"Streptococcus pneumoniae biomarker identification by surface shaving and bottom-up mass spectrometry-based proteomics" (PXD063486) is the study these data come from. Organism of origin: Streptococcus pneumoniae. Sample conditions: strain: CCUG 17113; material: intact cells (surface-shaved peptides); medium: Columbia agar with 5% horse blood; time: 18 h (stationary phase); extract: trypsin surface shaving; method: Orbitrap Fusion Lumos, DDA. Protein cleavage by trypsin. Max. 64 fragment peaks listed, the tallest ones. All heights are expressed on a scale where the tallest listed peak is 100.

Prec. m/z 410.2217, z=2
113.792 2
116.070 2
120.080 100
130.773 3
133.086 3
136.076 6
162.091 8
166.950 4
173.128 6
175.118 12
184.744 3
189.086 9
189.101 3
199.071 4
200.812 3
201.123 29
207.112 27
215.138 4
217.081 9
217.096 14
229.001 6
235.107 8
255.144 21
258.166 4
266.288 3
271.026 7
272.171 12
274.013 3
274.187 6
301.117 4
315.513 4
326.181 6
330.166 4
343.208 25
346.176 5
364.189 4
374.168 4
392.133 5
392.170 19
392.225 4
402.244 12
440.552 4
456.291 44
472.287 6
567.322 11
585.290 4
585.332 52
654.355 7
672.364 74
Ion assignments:
ion	m/z
y1 +R	175.118
y2 +P	272.171
y3 +A	343.208
y4 +I	456.291
y5 +E	585.332
y6 +S	672.364
b2 +FS	235.107
y2-17	255.144
y3-17	326.181
y5-18	567.322
y6-18	654.355
b2-18	217.096
a2	207.112
int. SE-28	189.086
int. SE-18	199.071
int. SE	217.081
int. SEI	330.166
imm F	120.080
Ranking:
1) FSEIAPR: firm, 99%
Modified residues: none
Elemental formula: C37H58N10O11
Precursor mass error: +0.2 ppm
Backbone bonds with an ion: 6 of 6
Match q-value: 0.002
Measured neutral mass: 818.429 Da
Stretches of unproven order: none